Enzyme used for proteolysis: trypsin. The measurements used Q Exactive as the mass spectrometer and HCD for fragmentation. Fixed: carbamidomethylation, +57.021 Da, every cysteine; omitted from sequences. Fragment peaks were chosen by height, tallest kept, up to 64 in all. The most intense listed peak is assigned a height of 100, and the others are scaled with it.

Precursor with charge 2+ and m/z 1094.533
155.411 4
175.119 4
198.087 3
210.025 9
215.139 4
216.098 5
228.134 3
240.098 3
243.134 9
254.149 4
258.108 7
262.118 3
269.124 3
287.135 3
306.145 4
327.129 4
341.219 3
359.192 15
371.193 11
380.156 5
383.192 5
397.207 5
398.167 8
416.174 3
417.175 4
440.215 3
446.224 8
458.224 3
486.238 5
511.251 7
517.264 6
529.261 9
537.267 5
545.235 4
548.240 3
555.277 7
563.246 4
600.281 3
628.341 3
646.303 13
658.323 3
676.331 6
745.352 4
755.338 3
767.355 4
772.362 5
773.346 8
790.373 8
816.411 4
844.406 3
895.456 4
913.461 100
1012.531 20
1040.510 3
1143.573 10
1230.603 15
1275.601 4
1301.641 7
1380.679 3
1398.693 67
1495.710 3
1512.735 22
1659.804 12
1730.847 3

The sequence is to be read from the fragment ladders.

The precursor at m/z 1094.533, charge 2+, has a neutral mass of 2187.051 Da.

The y ladder begins at 19.018 (water plus a proton) and is read from the C-terminus:
y? 359.192: +340.174 = residues not identified by this step
y? 446.224: +87.032 = S
y? 517.264: +71.040 = A
y? 646.303: +129.039 = E
y? 816.411: +170.108 = a gap, perhaps A + V, or G + L/I
y? 913.461: +97.050 = P
y? 1012.531: +99.070 = V
y? 1143.573: +131.042 = M
y? 1230.603: +87.030 = S
y? 1301.641: +71.038 = A
y? 1398.693: +97.052 = P
y? 1512.735: +114.042 = N
y? 1659.804: +147.069 = F
y? 1730.847: +71.043 = A
From the final y ion to the whole peptide (MH+): 457.21 = residues not identified by this step

Series: b; read from: N-terminus; start: a proton (1.007):
b2 243.134: +242.127 = a gap, perhaps E + L/I, or K + N
b3 371.193: +128.059 = Q
b4 458.224: +87.031 = S
b5 529.261: +71.037 = A
b6 676.331: +147.070 = F
b7 790.373: +114.042 = N
b? 1275.601: +485.228 = residues not identified by this step

What the steps support is (242.127 Da)QSAFNPASMVP(170.108 Da)EAS(340.174 Da); they leave the rest open.

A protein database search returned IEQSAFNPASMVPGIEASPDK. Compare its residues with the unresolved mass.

IE accounts for the 242.127 gap (calc. 242.127).
GI accounts for the 170.108 gap (calc. 170.106).
PDK accounts for the 340.174 gap (calc. 340.175).
Whole peptide: calculated 2187.052 Da, measured 2187.051.

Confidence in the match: secure
Identified fragments:
* 198.09 = int(QS-18)
* 215.14 = a2
* 216.10 = int(QS)
* 240.10 = int(EQ-18)
* 243.13 = b2
* 254.15 = int(VPG)
* 258.11 = int(EQ)
* 262.12 = int(FN)
* 269.12 = int(QSA-18)
* 287.14 = int(QSA)
* 306.15 = int(SAF)
* 359.19 = y3
* 371.19 = b3
* 397.21 = int(PGIE)
* 440.22 = b4-18
* 446.22 = y4
* 458.22 = b4
* 486.24 = int(PASMV)
* 511.25 = b5-18
* 517.26 = y5
* 529.26 = b5
* 555.28 = int(PGIEAS)
* 646.30 = y6
* 658.32 = b6-18
* 676.33 = b6
* 772.36 = b7-18
* 773.35 = b7-17
* 790.37 = b7
* 816.41 = y8
* 895.46 = y9-18
* 913.46 = y9
* 1012.53 = y10
* 1143.57 = y11
* 1230.60 = y12
* 1275.60 = b12
* 1301.64 = y13
* 1380.68 = y14-18
* 1398.69 = y14
* 1495.71 = y15-17
* 1512.74 = y15
* 1659.80 = y16
* 1730.85 = y17